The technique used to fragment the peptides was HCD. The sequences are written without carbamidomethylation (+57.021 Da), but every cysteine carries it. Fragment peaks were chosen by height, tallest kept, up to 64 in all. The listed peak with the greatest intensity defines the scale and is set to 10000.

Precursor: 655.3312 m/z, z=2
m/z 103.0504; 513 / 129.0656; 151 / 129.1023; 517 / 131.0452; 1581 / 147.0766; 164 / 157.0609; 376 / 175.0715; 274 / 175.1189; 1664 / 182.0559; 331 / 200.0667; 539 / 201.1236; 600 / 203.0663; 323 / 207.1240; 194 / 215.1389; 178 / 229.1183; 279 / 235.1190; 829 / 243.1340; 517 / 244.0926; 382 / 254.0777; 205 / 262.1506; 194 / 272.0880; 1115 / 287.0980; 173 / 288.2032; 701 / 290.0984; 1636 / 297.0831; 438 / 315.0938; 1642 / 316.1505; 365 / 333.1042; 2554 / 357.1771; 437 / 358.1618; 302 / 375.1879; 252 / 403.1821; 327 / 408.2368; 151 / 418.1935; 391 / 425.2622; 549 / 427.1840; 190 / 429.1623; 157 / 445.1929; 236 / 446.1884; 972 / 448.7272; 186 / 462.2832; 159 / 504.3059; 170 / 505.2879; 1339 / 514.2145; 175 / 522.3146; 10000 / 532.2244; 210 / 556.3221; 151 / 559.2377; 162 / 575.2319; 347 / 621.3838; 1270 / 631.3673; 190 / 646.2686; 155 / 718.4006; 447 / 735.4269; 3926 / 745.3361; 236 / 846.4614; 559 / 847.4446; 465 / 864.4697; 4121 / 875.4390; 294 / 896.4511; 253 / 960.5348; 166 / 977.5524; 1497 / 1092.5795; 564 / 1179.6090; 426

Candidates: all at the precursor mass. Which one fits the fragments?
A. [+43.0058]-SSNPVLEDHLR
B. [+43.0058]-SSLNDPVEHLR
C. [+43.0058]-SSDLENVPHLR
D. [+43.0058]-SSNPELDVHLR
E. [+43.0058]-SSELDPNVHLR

C

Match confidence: 0.99
Interpreted peaks: 175.1189 -> y1 | 288.2032 -> y2 | 425.2622 -> y3 | 522.3146 -> y4 | 621.3838 -> y5 | 735.4269 -> y6 | 864.4697 -> y7 | 977.5524 -> y8 | 1092.5795 -> y9 | 1179.6090 -> y10 | 131.0452 -> b1 | 333.1042 -> b3 | 446.1884 -> b4 | 575.2319 -> b5 | 408.2368 -> y3-NH3 | 504.3059 -> y4-H2O | 505.2879 -> y4-NH3 | 718.4006 -> y6-NH3 | 846.4614 -> y7-H2O | 847.4446 -> y7-NH3 | 960.5348 -> y8-NH3 | 200.0667 -> b2-H2O | 315.0938 -> b3-H2O | 103.0504 -> a1 | 418.1935 -> a4 | 175.0715 -> int(SD-CO) | 201.1236 -> int(DL-CO) | 203.0663 -> int(SD) | 207.1240 -> int(PH-CO) | 215.1389 -> int(LE-CO) | 229.1183 -> int(DL) | 235.1190 -> int(PH) | 243.1340 -> int(LE) | 244.0926 -> int(EN) | 316.1505 -> int(SDL) | 357.1771 -> int(LEN) | 358.1618 -> int(DLE) | 445.1929 -> int(SDLE)